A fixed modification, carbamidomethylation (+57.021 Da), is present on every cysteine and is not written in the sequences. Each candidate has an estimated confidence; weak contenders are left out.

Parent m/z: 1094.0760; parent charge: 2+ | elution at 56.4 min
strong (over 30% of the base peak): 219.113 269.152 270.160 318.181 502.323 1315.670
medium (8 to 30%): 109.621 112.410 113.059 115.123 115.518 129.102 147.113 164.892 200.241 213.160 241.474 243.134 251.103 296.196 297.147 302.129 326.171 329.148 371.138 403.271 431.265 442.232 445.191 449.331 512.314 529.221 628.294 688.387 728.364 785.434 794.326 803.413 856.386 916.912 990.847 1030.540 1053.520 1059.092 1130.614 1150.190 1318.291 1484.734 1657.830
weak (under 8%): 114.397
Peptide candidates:
* FAVIVNDIGEVNIDADLIEK [secure]
Error: -4.4 ppm
Explained intensity: 43%
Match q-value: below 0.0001
Measured neutral mass: 2186.137 Da
Fragment assignments: 129.102: y1-H2O, 147.113: y1, 219.113: b2, 318.181: b3, 329.148: int(VND), 403.271: a4, 431.265: b4, 442.232: int(IVND), 502.323: y4, 688.387: y6, 803.413: y7, 1030.540: y9, 1315.670: y12, 1657.830: y15

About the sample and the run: The sample material stems from Prevotella intermedia ATCC 25611 = DSM 20706. Sample details: strain: ATCC 25611. Protein cleavage by trypsin. Instrument for these spectra: Orbitrap Fusion Lumos.